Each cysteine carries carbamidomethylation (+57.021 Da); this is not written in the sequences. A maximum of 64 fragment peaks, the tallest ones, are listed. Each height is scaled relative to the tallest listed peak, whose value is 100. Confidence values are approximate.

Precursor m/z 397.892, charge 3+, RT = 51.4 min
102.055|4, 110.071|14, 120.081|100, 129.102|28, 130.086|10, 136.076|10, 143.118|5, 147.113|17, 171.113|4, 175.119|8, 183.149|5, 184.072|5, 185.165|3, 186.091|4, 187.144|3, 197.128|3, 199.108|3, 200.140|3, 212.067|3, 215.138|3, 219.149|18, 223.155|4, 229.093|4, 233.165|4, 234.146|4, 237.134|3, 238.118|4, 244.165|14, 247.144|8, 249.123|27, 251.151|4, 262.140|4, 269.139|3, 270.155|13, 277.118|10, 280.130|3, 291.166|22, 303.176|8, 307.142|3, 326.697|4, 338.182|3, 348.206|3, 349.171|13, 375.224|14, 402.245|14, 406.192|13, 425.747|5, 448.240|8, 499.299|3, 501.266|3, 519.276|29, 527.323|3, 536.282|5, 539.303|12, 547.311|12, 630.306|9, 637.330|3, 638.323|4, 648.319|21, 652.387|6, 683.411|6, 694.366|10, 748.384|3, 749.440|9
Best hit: NNITPLHVAGR
Confidence in the match: 99%
Modifications: none | Monoisotopic mass: 1190.6520 Da | Bonds covered: 8 of 10 | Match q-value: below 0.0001 | Neutral mass: 1190.654 Da | Order not fixed by the main ion series: A9-G10
Fragment ions:
- y4, 402.245
- y7^2+, 375.224
- imm(H), 110.071
- y5^2+, 270.155
- y5, 539.303
- y7, 749.440
- y3, 303.176
- y1, 175.119
- y6, 652.387
- y8^2+, 425.747
- y6^2+, 326.697
- b2, 229.093
- b2-NH3, 212.067

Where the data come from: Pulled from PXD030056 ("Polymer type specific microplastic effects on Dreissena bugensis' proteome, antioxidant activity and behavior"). The biological source of the sample is Dreissena rostriformis bugensis. Recorded for this sample: material: digestive gland. Proteolytic enzyme: trypsin. Instrument used: Q Exactive HF-X.